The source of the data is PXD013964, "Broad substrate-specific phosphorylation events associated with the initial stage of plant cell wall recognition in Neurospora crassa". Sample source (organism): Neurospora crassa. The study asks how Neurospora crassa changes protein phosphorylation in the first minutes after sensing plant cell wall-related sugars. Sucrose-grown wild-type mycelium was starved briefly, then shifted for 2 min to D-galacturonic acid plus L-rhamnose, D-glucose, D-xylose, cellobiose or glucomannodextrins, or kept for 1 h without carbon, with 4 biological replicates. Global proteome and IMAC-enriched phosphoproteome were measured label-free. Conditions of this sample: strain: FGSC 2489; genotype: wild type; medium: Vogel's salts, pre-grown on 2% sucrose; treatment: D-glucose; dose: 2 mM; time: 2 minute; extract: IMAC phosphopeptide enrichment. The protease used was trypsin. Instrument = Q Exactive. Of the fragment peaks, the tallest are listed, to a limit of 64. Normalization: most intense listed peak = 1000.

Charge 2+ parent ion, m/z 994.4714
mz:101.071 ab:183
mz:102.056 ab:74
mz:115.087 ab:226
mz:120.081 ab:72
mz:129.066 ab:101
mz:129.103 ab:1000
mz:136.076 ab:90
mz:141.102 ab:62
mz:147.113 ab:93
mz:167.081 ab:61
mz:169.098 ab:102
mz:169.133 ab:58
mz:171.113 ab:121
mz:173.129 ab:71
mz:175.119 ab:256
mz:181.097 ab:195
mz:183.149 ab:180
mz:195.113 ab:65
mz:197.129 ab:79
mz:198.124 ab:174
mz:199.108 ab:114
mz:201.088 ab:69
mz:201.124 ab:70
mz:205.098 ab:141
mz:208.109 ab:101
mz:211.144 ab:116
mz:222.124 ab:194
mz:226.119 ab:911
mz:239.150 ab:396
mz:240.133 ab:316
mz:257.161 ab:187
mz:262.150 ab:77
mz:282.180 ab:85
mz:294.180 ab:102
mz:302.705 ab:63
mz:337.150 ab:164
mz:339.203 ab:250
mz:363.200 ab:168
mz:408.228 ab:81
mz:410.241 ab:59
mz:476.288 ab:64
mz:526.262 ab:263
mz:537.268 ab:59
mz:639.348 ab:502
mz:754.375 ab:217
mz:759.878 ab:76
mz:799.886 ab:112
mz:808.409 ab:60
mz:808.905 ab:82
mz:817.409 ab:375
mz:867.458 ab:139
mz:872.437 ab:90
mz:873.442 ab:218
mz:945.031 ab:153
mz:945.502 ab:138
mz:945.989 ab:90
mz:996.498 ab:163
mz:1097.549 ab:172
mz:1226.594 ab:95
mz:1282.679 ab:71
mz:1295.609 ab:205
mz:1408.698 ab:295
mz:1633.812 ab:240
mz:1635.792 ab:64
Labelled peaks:
175.119: y_1
262.150: y_2
363.200: y_3
526.262: y_4
639.348: y_5
754.375: y_6
867.458: y_7
996.498: y_8
1097.549: y_9
1226.594: y_10
257.161: b_2
1295.609: y_11-H3PO4
1408.698: y_12-H3PO4
1633.812: y_14-H3PO4
817.409: y_14-H3PO4^2
239.150: b_2-H2O
240.133: b_2-NH3
339.203: internal PQL
101.071: imm. Q
102.056: imm. E
136.076: imm. Y
Putative peptide: KQPQLS[Phospho]ETEIDIYTSR (confidence 99%)
Mods: phosphorylation on S6
Calculated monoisotopic mass: 1986.9300 Da
Explained intensity: 43%
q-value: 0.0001
Taxon: Neurospora crassa